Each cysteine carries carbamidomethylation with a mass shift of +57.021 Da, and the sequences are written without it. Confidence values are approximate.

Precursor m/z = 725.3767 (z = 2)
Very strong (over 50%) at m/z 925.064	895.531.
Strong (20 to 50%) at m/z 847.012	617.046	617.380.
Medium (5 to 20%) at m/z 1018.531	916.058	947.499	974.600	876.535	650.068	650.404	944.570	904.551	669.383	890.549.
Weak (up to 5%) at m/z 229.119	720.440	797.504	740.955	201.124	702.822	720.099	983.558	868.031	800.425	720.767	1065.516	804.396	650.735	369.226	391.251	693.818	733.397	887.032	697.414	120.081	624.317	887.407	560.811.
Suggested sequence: FANVAFMPLFHR - 0.90
Molecular formula: C70H100N18O14S
Theoretical neutral mass: 1448.7387 Da
Mass error: +0.1 ppm
Bonds covered: 4 of 11
Order not fixed by the main ion series: F1-V4, P8-R12
Explained peaks:
120.081	F immonium
669.383	y5
800.425	y6
947.499	y7
1018.531	y8

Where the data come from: Organisms in this study: Homo sapiens and Toxoplasma gondii RH. The proteins were cleaved with trypsin. Source instrument: Q Exactive HF.